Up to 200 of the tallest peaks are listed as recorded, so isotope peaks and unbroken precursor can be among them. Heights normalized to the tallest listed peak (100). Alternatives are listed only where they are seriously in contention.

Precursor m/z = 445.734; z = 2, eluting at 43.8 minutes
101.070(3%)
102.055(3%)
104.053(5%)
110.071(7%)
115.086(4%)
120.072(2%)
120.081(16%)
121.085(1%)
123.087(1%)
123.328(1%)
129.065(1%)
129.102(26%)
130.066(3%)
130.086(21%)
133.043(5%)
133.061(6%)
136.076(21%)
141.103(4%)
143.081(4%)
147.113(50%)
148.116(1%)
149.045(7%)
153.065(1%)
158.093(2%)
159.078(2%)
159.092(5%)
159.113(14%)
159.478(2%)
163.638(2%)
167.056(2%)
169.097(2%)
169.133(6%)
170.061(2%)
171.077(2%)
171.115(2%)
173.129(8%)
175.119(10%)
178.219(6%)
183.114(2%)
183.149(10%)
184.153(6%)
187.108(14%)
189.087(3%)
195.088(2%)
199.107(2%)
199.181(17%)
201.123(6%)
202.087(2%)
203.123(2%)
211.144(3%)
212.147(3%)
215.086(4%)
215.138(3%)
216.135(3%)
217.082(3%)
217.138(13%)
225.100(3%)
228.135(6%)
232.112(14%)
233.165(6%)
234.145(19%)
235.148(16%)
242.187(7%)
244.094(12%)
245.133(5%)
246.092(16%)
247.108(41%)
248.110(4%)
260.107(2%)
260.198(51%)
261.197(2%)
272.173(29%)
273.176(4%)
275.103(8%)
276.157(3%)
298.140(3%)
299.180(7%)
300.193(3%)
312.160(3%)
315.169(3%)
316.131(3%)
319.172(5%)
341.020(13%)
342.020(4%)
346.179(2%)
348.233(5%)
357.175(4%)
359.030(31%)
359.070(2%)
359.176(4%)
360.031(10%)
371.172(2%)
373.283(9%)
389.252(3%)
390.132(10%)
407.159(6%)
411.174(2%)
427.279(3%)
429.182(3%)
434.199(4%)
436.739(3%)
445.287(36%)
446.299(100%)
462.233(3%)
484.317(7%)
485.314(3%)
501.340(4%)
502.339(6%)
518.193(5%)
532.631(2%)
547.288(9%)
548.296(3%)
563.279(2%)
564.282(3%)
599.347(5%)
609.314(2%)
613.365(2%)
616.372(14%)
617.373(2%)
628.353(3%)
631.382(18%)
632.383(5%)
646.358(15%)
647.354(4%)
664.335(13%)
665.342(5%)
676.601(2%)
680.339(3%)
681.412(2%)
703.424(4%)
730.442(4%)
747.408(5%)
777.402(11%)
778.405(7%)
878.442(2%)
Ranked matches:
- (-18.01)-EYDQLLK | 75%
- something else | 25%
Peak identities: 147.113 [y1], 260.198 [y2], 373.283 [y3], 501.340 [y4], 616.372 [y5], 275.103 [b2], 390.132 [b3], 518.193 [b4], 129.102 [y1-18], 130.086 [y1-17], 242.187 [y2-18], 484.317 [y4-17], 599.347 [y5-17], 247.108 [a2], 436.739 [precursor-18^2+], 407.159 [YDQ internal], 101.070 [immonium Q], 102.055 [immonium E], 136.076 [immonium Y], 148.116 [y1 isotope], 248.110 [a2 isotope], 617.373 [y5 isotope]

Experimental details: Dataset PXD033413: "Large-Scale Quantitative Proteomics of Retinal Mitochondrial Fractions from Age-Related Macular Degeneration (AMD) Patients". Organism(s): Homo sapiens. Enzymatic digestion was performed using trypsin. Measurements were performed with Orbitrap Fusion Lumos as the instrument.